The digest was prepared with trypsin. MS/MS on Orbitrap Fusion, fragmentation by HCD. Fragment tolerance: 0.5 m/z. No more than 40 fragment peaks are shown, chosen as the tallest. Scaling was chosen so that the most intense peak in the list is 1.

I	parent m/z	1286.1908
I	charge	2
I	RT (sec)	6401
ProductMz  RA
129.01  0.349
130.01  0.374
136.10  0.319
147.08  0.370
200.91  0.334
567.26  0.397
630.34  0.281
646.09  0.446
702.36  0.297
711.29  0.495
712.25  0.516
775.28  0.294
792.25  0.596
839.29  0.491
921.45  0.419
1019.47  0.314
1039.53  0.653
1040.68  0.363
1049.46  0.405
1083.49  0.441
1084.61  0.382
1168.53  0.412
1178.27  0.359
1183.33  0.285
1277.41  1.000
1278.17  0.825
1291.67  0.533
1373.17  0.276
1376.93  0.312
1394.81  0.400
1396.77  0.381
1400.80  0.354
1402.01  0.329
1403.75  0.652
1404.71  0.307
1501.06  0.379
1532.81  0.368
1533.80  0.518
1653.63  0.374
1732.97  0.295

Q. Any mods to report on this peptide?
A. Yes, specifically cyclisation to pyroglutamate on the N-terminus.

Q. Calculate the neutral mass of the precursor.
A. 2570.367 Da, from (m/z − 1.00728) × 2.

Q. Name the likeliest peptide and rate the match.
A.
1) [-17.0265]-QALRQLVEQQILESIQGSGTYVK (confidence 99%)

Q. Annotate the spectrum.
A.
| m/z | ion |
|---|---|
| 129.01 | y1-H2O |
| 130.01 | y1-NH3 |
| 136.10 | immonium Y |
| 147.08 | y1 |
| 567.26 | y5 |
| 702.36 | b12^2 |
| 711.29 | y7 |
| 775.28 | b7-NH3 |
| 839.29 | y8 |
| 921.45 | b8 |
| 1039.53 | y10 |
| 1040.68 | y10 isotope |
| 1049.46 | b9 |
| 1168.53 | y11 |
| 1277.41 | prec-H2O^2 |
| 1394.81 | y13 |
| 1403.75 | b12 |
| 1404.71 | b12 isotope |
| 1532.81 | b13 |
| 1732.97 | b15 |